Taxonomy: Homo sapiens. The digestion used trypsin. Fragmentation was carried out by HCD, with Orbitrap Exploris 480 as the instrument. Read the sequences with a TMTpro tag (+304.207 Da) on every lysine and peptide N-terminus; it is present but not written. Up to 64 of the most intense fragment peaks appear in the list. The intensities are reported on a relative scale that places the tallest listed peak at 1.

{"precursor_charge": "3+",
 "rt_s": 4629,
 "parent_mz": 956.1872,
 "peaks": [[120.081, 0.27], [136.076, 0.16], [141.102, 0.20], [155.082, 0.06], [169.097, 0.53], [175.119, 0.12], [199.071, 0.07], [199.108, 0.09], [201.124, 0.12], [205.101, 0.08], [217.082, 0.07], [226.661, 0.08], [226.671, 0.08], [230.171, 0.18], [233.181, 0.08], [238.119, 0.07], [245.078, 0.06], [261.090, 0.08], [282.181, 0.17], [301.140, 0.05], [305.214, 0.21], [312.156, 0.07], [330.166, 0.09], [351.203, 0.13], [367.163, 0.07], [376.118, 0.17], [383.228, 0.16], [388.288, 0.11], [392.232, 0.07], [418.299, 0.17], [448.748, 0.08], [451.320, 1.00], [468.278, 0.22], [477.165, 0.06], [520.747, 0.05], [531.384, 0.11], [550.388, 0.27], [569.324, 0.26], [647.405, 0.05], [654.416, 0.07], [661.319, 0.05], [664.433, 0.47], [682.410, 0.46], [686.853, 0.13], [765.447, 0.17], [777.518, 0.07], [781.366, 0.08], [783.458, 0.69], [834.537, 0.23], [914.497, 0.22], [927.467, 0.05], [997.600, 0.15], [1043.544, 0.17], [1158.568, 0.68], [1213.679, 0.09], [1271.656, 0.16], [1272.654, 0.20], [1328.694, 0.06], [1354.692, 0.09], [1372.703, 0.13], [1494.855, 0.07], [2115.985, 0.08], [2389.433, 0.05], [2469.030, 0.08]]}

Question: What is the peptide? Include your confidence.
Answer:
1. YTLTMEDLTPALSEYGINVK (prob. 99%)

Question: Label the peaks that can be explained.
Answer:
mz,ion
451.32,y1
550.39,y2
664.43,y3
777.52,y4
834.54,y5
997.60,y6
1213.68,y8
1494.86,y11
468.28,b1
569.32,b2
682.41,b3
783.46,b4
914.50,b5
1043.54,b6
1158.57,b7
1271.66,b8
1372.70,b9
647.41,y3-NH3
765.45,b4-H2O
1354.69,b9-H2O
654.42,a3
141.10,int. PA-CO
169.10,int. PA
199.07,int. SE-H2O
199.11,int. TP
201.12,int. LS
217.08,int. SE
245.08,int. ED
261.09,int. ME
282.18,int. PAL
312.16,int. DLT-H2O
330.17,int. DLT
376.12,int. MED
383.23,int. LTPA
477.17,int. TMED
661.32,int. PALSEY
136.08,imm(Y)
305.21,intact tag
1272.65,b8 13C

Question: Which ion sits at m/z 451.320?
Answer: The identity of the m/z 451.320 peak is y1: the last residue (K), charge 1+.

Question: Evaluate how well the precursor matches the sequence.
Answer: Error +2.3 ppm vs. calculated m/z 956.1850.

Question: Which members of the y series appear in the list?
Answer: y1, y2, y3, y4, y5, y6, y8 and y11.

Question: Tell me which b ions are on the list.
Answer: b1, b2, b3, b4, b5, b6, b7, b8 and b9.